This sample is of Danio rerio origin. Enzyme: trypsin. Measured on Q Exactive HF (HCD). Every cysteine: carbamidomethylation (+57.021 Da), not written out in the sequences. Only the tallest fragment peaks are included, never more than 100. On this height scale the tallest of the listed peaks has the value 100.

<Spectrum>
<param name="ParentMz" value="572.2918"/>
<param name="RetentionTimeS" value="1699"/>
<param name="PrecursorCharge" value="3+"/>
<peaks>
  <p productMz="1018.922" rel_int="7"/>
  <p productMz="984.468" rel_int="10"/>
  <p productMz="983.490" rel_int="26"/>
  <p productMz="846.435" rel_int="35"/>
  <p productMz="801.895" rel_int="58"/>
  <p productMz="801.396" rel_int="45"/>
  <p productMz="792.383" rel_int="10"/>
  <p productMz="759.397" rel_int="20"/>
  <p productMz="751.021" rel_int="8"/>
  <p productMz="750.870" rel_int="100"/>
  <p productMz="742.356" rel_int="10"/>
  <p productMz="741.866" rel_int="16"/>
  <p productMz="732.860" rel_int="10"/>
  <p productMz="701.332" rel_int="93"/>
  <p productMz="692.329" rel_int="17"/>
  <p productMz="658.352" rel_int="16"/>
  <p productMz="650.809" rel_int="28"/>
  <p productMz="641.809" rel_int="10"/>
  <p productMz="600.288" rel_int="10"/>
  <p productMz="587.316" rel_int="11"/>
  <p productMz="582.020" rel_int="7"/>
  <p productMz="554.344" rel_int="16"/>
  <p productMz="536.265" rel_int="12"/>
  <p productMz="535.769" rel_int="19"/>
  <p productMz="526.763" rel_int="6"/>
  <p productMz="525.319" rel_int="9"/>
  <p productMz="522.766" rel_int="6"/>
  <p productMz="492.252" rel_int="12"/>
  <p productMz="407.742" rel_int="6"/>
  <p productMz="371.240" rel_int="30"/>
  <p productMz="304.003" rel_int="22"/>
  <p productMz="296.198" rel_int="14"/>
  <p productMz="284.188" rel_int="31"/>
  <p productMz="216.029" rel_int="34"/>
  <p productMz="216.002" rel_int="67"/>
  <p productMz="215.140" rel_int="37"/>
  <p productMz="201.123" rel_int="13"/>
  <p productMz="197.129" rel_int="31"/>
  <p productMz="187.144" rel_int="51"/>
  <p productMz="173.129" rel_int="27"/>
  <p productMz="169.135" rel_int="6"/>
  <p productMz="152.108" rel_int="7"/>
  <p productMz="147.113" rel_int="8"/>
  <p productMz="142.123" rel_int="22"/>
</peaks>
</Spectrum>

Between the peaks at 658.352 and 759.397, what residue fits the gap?
A residue mass of 101.048, that of threonine (T), matches the observed gap of 101.045.

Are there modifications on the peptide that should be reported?
No reportable modification.

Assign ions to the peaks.
371.240 (y3 +PVR); 587.316 (y5 +SE); 658.352 (y6 +A); 759.397 (y7 +T); 846.435 (y8 +S); 983.490 (y9 +H); 492.252 (y9 2+); 535.769 (y10 2+ +S); 600.288 (y11 2+ +E); 650.809 (y12 2+ +T); 701.332 (y13 2+ +T); 750.870 (y14 2+ +V); 801.396 (y15 2+ +T); 215.140 (b2 +IT); 526.763 (y10-H2O 2+); 641.809 (y12-H2O 2+); 692.329 (y13-H2O 2+); 741.866 (y14-H2O 2+); 742.356 (y14-NH3 2+); 792.383 (y15-H2O 2+); 197.129 (b2-H2O); 296.198 (b3-H2O); 187.144 (a2); 173.129 (internal TV-CO); 201.123 (internal TV); 801.895 (y15 2+ 13C)

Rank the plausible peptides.
ITVTTESHSTASEPVR
Confidence: secure, 99%

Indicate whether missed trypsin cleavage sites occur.
Zero missed sites.